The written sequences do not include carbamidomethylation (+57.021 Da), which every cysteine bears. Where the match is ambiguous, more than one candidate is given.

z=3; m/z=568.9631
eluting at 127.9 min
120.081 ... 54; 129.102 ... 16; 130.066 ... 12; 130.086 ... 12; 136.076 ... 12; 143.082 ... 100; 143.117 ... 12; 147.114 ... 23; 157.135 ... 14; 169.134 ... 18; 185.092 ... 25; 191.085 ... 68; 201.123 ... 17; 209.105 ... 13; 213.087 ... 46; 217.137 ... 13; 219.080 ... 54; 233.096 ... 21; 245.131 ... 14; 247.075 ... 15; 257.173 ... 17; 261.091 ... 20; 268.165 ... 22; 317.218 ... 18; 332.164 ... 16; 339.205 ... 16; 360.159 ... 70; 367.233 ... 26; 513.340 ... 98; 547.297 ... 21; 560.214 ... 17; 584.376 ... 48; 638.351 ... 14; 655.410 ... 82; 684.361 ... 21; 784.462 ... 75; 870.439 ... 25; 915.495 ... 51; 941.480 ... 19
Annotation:
mz,ion
129.102,y1-18
130.086,y1-17
143.082,AA internal
147.114,y1
191.085,a2
217.137,ML-28 internal
219.080,b2
233.096,ME-28 internal
245.131,ML internal
247.075,MD internal
257.173,y5^2+
261.091,ME internal
268.165,APV internal
317.218,y3
332.164,b3
339.205,AAPV internal
360.159,LMD internal
367.233,PVAV internal
513.340,y5
560.214,b5-18
584.376,y6
655.410,y7
784.462,y8
915.495,y9
Candidate: SMLMDLVMEAAPVAVK
Probability correct: 0.99
Matched intensity: 74% | Cleavages seen: 9 of 15 | Neutral mass: 1703.867 Da | Order taken from the database: S1-M2, M4-V7, P12-V13, A14-V15

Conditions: Organism: Paracoccus denitrificans PD1222. Enzyme used for proteolysis: trypsin. Spectrometer: Q Exactive.